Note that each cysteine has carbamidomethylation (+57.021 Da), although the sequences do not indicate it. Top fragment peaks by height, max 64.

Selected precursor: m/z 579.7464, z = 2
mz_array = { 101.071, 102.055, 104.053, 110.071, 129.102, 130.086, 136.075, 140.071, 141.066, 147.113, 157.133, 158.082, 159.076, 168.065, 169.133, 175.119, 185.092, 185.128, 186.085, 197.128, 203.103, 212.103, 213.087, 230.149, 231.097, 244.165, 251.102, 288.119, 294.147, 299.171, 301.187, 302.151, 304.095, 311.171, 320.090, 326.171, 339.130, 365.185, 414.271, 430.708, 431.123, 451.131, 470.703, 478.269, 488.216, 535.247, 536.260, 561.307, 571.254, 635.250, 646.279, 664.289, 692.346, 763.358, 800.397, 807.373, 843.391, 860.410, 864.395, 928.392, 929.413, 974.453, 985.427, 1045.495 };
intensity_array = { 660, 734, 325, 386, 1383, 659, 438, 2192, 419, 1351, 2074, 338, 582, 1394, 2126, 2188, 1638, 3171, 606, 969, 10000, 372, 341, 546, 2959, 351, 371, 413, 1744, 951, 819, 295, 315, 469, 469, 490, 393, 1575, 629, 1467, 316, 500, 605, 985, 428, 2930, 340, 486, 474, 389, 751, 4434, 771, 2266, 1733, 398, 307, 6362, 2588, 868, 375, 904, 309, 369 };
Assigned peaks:
147.113,y1 +K
294.147,y2 +M(+15.99)
365.185,y3 +A
478.269,y4 +L
928.392,y8
231.097,b2 +TE
288.119,b3 +G
129.102,y1-H2O
130.086,y1-NH3
230.149,y2-CH4SO
301.187,y3-CH4SO
414.271,y4-CH4SO
692.346,y6-CH4SO
807.373,y7-CH4SO
864.395,y8-CH4SO
213.087,b2-H2O
203.103,a2
320.090,internal-GDM(+15.99)
451.131,internal-GDM(+15.99)M
102.055,imm(E)
104.053,imm(M)
Peptide call: TEGDM(+15.99)MLAM(+15.99)K
Confidence in the match: 0.60
Other contenders: TEGDMM(+15.99)LAM(+15.99)K (confidence 0.40)
The site of the modification is ambiguous.

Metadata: For digestion, trypsin was used. The fragmentation method was HCD, and the measurements were made on LTQ Orbitrap Velos.